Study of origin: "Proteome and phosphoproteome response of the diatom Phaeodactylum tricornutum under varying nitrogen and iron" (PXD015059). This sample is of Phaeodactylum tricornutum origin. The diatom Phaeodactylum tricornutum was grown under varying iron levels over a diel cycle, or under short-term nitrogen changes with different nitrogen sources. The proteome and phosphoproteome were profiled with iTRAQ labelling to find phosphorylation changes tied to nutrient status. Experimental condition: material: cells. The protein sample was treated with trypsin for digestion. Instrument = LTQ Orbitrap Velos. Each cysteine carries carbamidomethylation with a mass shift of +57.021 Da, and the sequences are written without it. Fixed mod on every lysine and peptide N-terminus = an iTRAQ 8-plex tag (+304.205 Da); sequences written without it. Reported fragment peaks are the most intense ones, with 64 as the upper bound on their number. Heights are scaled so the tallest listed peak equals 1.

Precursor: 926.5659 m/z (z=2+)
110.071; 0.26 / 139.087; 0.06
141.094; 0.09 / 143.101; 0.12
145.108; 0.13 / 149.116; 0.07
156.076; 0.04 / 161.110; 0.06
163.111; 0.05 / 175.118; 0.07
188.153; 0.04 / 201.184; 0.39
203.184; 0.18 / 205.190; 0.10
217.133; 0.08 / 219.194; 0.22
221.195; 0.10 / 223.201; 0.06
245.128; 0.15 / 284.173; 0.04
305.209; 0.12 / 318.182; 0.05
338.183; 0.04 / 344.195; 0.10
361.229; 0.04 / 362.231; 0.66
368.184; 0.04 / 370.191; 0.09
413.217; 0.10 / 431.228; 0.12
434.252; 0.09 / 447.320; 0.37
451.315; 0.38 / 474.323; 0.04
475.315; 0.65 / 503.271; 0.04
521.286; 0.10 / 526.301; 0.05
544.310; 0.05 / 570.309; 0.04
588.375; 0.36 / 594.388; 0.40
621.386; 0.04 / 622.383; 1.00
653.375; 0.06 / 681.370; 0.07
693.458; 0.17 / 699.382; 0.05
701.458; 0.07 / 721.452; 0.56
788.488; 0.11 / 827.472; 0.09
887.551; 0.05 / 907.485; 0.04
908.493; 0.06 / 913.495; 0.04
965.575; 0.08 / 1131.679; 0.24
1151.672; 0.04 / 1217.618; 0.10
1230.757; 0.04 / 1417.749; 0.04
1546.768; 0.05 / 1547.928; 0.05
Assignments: H immonium 110.071, PF-CO internal 217.133, PF internal 245.128, intact tag 305.209, SLH internal 338.183, FVP internal 344.195, b1 362.231, PFVS internal 431.228, a2 447.320, y1 451.315, b2 475.315, PFVSL internal 544.310, y2 588.375, a3 594.388, b3 622.383, PFVSLH internal 681.370, a4 693.458, y3 701.458, b4 721.452, y4 788.488, y5 887.551, b6 965.575, y7 1131.679, b8 1151.672, y8 1230.757
Putative peptide: GLFVPFVSLHK
Confidence: 99%
Modified residues: only the fixed ones
Chemical formula: C76[13C]14H142N20[15N]2O19
Theoretical neutral mass: 1851.1232 Da
Mass error: -3.2 ppm
Cleavages seen: 9 of 10
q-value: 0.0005
Protein match: Uncharacterized protein (PHATRDRAFT_48315, B7G6Q2)
Precursor neutral mass: 1851.117 Da
Order not fixed by the main ion series: P5-F6